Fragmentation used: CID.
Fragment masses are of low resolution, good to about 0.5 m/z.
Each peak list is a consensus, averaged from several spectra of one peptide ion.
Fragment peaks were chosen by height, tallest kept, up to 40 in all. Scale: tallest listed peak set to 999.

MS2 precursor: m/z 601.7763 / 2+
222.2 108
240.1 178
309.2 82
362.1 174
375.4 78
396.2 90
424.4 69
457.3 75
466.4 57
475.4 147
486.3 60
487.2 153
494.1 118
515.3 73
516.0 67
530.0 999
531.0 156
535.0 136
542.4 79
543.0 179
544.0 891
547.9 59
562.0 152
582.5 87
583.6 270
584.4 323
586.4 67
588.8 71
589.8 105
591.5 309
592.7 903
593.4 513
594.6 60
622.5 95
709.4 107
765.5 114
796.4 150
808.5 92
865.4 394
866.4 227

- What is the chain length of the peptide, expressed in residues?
  10 residues.

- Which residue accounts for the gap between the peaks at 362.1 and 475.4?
  The distance between the peaks is 113.3, which fits the residue mass of leucine or isoleucine (L/I), 113.1.

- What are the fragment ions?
  - 362.1: y3
- 475.4: y4
- 622.5: y5
- 709.4: y6
- 796.4: y7
- 240.1: b2
- 494.1: b4
- 457.3: y4-H2O
- 865.4: y8-H3PO4
- 222.2: b2-H2O
- 309.2: b3-H3PO4
- 396.2: b4-H3PO4
- 592.7: p-H2O++
- 866.4: y8-H3PO4 iso1

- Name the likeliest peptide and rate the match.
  {"Q[-17.0265]KS[+79.9663]SSFLNTK": "85%", "Q[-17.0265]KSS[+79.9663]SFLNTK": "10%"}
The doubt is over which residue is modified.

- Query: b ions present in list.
  b2 and b4.

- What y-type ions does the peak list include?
  y3, y4, y5, y6 and y7.

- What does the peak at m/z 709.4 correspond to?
  For m/z 709.4, the assignment is y6: the last 6 residues (SFLNTK), charge 1+.